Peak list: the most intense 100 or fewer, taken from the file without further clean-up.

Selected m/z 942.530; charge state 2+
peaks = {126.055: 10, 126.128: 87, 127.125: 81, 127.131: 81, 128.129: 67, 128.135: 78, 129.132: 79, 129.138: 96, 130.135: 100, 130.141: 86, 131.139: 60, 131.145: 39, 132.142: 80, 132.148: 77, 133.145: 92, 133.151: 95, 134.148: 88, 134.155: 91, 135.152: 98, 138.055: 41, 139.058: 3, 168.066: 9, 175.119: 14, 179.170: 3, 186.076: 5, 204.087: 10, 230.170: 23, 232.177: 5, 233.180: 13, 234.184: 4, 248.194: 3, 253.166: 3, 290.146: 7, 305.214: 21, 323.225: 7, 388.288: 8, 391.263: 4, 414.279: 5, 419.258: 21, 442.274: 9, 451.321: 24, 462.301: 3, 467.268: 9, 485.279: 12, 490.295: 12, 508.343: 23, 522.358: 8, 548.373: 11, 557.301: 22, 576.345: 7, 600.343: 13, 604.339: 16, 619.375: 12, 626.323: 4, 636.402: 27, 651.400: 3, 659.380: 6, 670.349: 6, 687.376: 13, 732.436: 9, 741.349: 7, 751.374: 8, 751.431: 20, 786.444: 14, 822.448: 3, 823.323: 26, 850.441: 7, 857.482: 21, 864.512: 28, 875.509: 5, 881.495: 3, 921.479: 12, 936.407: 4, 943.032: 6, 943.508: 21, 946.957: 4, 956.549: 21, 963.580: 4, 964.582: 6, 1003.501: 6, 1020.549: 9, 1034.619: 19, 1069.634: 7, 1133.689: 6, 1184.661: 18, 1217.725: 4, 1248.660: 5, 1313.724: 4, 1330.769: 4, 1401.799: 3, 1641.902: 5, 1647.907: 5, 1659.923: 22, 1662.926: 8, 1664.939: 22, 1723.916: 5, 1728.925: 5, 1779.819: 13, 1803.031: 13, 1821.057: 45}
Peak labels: reporter at 130.135 | reporter at 135.152 | reporter at 129.138 | reporter at 133.151 | reporter at 133.145 | reporter at 134.155 | reporter at 134.148 | reporter at 126.128 | reporter at 130.141 | reporter at 127.131 | reporter at 127.125 | reporter at 132.142 | reporter at 129.132 | reporter at 128.135 | reporter at 132.148 | reporter at 128.129 | reporter at 131.139 | reporter at 131.145 | y5 at 864.512 | y3 at 636.402 | y1 at 451.321 | y2 at 508.343 | intact tag at 305.214 | b1 at 419.258 | b6-CH4SO at 857.482 | b7-CH4SO at 956.549 | y4 at 751.431 | y7 at 1034.619 | b9-CH4SO at 1184.661 | b3 at 604.339 | b5-CH4SO at 786.444 | b4-CH4SO at 687.376 | b2 at 490.295 | b6 at 921.479 | y3-NH3 at 619.375 | b7 at 1020.549 | b4 at 751.374 | b5 at 850.441 | b8-CH4SO at 1069.634 | a3 at 576.345 | y8 at 1133.689 | b9 at 1248.660 | y6 at 963.580 | a1 at 391.263 | y10-CH4SO at 1330.769 | y11-CH4SO at 1401.799 | a5 at 822.448 | a2 at 462.301
First choice: (+304.21)-NANM(+15.99)VAVLDQGK(+304.21)
P(correct): 0.99
Close rivals: none
Mods: a TMTpro tag on the N-terminus, oxidation on M4 and a TMTpro tag on K12; Molecular formula: C68[13C]14H140N18[15N]4O25S; Matched intensity: 78%; Cleavages seen: 11 of 11; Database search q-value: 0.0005; Protein's organism: Homo sapiens; Precursor neutral mass: 1883.045 Da; Stretches of unproven order: none

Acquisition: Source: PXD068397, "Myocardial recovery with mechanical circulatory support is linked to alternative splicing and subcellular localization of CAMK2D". The specimen is from Homo sapiens. Peptides were generated by digestion with trypsin. Acquired on Q Exactive HF-X. Peaks come from MaxQuant's processed lists, in which most multiply charged fragments are given as 1+.